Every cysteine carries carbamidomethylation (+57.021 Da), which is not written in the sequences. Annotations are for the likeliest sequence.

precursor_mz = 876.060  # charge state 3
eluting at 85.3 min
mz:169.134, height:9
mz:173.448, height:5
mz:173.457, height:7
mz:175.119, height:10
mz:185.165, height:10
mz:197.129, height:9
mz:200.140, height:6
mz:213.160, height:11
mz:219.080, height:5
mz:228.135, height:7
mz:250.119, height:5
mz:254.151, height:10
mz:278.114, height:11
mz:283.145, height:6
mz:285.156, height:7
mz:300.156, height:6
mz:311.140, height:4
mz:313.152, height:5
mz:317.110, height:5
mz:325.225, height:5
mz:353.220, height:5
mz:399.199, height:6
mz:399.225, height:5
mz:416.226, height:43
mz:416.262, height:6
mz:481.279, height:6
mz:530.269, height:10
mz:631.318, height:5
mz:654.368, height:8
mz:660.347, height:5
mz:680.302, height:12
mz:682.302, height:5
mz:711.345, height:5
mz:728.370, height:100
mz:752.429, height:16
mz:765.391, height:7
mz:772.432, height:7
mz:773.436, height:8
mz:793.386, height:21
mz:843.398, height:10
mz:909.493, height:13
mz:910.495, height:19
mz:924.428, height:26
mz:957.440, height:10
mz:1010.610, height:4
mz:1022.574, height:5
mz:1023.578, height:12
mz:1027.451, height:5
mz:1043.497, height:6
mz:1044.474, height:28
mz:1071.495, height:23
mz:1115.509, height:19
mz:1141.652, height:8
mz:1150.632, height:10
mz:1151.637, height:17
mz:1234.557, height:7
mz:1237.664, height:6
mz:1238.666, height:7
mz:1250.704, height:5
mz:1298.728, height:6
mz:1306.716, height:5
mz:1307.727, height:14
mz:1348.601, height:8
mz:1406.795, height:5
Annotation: {"175.119": "y1", "228.135": "internal GGL", "250.119": "internal YN-CO", "278.114": "internal YN", "283.145": "internal FY-CO", "311.140": "internal FY", "313.152": "internal PTN", "317.110": "internal SND", "399.199": "y4-NH3", "416.226": "y4", "530.269": "y5", "631.318": "y6", "680.302": "b7", "711.345": "y7-NH3", "728.370": "y7", "765.391": "a8", "793.386": "b8", "843.398": "y8", "924.428": "b9", "957.440": "y9", "1027.451": "y10-NH3", "1043.497": "a10", "1044.474": "y10", "1071.495": "b10", "1115.509": "y11", "1234.557": "b11", "1348.601": "b12"}
Best candidate: LEAHN(deam)GGLMFYNYASNDPTNPSGR
Assignment confidence: fairly confident
Share of listed intensity explained: 57%; Backbone bonds with an ion: 15 of 23; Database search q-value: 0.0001; From protein: Autotransporter beta-domain protein (HMPREF0397_1283, D5RDJ8); Protein positions: 864-887; Taxon: Fusobacterium nucleatum; Precursor neutral mass: 2625.158 Da; Stretches of unproven order: L1-G7, P21-G23

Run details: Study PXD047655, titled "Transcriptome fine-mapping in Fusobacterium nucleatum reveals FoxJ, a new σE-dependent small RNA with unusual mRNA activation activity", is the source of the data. The origin of the sample is Fusobacterium nucleatum subsp. nucleatum ATCC 23726. Proteins were digested with trypsin. The spectra come from Orbitrap Fusion, and fragmentation was by HCD.